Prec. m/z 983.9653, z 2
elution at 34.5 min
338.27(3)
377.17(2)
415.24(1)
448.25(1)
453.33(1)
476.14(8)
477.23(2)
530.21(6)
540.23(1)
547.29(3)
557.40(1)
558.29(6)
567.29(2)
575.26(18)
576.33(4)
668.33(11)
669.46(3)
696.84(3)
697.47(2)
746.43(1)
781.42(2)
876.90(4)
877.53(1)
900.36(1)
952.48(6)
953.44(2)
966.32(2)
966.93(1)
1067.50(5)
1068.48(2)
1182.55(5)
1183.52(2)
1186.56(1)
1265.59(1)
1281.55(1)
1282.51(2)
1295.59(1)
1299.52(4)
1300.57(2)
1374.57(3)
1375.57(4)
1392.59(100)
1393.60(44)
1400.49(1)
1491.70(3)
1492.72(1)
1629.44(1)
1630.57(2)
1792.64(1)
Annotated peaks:
338.27 y2 +YR
453.33 y3 +D
567.29 y4 +N
668.33 y5 +T
781.42 y6 +I
952.48 y8 +GN
1067.50 y9 +D
1182.55 y10 +D
1392.59 y12 +PL
696.84 y12++
1491.70 y13 +V
876.90 y15++ +FN
476.14 b4
575.26 b5 +V
1186.56 b11
1299.52 b12 +I
1374.57 y12-H2O
1375.57 y12-NH3
558.29 b5-NH3
1282.51 b12-NH3
547.29 a5
477.23 b4 13C
576.33 b5 13C
669.46 y5 13C
953.44 y8 13C
1068.48 y9 13C
1183.52 y10 13C
1300.57 b12 13C
1393.60 y12 13C
1492.72 y13 13C
Suggested sequence: VDFNVPLDDGNITNDYR [very high]
Formula: C85H127N23O31
Calculated monoisotopic mass: 1965.9068 Da
Error: +4.7 ppm
Matched intensity: 89%
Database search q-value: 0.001
Precursor neutral mass: 1965.916 Da

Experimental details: Sample species: Trypanosoma brucei. Conditions of this sample: material: cell lysate; treatment: affinity pull-down with TbUMSBP2 bait; extract: high-salt eluate, SDS-PAGE gel band, tryptic digest. Proteins were digested with trypsin. Precursors were fragmented using CID; instrument: LTQ Orbitrap. Low-resolution MS/MS; allow 0.5 m/z on fragment masses.